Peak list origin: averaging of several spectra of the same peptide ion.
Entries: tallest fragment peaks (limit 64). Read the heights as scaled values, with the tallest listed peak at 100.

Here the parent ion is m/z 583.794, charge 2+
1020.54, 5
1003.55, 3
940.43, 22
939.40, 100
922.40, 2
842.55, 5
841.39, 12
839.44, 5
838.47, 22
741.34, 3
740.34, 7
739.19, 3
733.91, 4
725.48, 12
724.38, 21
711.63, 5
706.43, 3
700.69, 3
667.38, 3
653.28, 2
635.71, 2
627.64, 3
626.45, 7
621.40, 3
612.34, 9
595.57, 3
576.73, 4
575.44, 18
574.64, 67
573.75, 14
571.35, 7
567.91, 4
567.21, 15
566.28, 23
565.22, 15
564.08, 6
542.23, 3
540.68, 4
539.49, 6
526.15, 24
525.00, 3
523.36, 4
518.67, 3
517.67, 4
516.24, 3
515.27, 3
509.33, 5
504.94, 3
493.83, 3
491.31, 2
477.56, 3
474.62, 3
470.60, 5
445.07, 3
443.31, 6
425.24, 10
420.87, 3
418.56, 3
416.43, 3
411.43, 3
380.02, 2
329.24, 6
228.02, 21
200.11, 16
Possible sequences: {"NITNPLS[Phospho]ISK": "80%", "NITNPLSIS[Phospho]K": "15%"}
Peaks accounted for for the first candidate: y8 (939.40), precursor-H2O^2 (574.64), y8 13C (940.43), y7 (838.47), y6 (724.38), b2 (228.02), a2 (200.11), y8-H3PO4 (841.39), y6 13C (725.48), b4-H2O (425.24), y6-H3PO4 (626.45), b4 (443.31), y8-H3PO4 13C (842.55), y7 13C (839.44), b9 (1020.54), b5-NH3 (523.36), y6-H3PO4 13C (627.64), y6-H2O (706.43), y4-H3PO4 (416.43), b9-NH3 (1003.55)

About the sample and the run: The sample derives from Plasmodium falciparum. Method used for fragmentation: CID. Fragment tolerance: 0.5 m/z.